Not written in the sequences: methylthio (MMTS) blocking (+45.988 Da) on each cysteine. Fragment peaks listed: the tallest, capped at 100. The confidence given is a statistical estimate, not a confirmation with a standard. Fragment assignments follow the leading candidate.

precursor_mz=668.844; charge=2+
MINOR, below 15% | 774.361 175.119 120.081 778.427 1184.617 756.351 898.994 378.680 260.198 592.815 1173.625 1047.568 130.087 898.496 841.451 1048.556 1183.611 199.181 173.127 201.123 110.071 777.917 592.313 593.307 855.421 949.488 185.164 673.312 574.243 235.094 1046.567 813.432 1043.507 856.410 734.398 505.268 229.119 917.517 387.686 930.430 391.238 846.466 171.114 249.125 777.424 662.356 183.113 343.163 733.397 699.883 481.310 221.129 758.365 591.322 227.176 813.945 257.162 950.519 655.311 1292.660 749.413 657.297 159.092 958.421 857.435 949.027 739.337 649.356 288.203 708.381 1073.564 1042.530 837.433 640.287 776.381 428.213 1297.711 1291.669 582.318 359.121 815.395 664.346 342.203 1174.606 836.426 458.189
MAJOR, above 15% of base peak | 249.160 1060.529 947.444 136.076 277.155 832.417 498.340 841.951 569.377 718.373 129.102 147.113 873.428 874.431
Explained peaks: 175.119 y1 | 288.203 y2 | 498.340 y4 | 569.377 y5 | 718.373 y6 | 832.417 y7 | 947.444 y8 | 1060.529 y9 | 277.155 b2 | 505.268 b4 | 481.310 y4-NH3 | 815.395 y7-NH3 | 1043.507 y9-NH3 | 249.160 a2 | 199.181 int LL-CO | 201.123 int LD-CO | 227.176 int LL | 229.119 int LD | 342.203 int LLD | 343.163 int LDN | 136.076 immonium Y
Rank 1: YLLDNCAPLLR
Confidence: near certain
Lower-ranked matches: none close
Modified residues: only the fixed ones
Molecular formula: C59H97N15O16S2
Backbone bonds with an ion: 8 of 10
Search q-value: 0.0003
Protein match: Stalled ribosome sensor GCN1 (Gcn1, F1LRI5)
Organism: Rattus norvegicus
Measured neutral mass: 1335.673 Da

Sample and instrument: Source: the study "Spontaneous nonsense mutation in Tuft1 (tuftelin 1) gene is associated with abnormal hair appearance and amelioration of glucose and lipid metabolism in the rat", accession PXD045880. Derived from Rattus norvegicus. The sample: strain: BXH6 recombinant inbred; material: liver; genotype: wild type. Protein cleavage by trypsin. The peptide ions were fragmented by HCD; the mass spectrometer was Orbitrap Exploris 480.